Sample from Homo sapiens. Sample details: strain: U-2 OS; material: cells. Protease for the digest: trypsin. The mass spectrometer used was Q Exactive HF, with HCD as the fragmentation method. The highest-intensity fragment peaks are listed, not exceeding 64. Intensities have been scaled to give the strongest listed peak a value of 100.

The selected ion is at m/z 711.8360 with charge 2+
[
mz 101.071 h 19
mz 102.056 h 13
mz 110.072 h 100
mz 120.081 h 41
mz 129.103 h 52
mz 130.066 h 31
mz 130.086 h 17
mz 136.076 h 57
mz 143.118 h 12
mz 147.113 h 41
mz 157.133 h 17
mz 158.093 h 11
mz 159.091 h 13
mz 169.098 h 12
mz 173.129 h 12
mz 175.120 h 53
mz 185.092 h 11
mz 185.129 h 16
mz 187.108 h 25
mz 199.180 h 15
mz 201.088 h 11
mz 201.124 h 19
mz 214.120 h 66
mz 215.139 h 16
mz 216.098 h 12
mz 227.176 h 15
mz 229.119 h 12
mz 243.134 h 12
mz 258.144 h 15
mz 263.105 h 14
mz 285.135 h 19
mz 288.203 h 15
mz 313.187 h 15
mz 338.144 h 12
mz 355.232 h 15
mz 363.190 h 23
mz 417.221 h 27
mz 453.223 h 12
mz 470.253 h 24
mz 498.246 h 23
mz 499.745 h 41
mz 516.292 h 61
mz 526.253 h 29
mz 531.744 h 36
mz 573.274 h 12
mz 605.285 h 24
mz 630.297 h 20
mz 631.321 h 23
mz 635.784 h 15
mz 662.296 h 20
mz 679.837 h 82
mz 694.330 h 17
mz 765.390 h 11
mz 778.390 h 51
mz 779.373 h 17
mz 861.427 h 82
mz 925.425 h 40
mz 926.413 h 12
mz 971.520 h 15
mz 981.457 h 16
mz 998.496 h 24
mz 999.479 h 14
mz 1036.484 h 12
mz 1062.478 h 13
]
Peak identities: 175.120 -> y1 +R; 417.221 -> y4 +GGQ; 516.292 -> y5 +V; 631.321 -> y6 +D; 778.390 -> y7 +F; 925.425 -> y8 +M(ox); 1062.478 -> y9 +H; 531.744 -> y9++; 605.285 -> y10++ +F; 662.296 -> y11++ +N; 214.120 -> b2 +VN; 498.246 -> b4 +FH; 158.093 -> y1-NH3; 861.427 -> y8-CH4SO; 499.745 -> y9-CH4SO++; 999.479 -> b9-CH4SO; 470.253 -> a4; 679.837 -> parent-CH4SO++; 101.071 -> imm. Q; 110.072 -> imm. H; 120.081 -> imm. F
Ranked matches:
1. VNFHM(ox)FDVGGQR (confidence 99%)
Mods: oxidation on M5 | Formula: C62H91N19O18S | Calculated monoisotopic mass: 1421.6510 Da | Precursor mass error: +4.5 ppm | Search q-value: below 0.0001 | Neutral mass: 1421.657 Da | Residues the ladder does not order: G9-Q11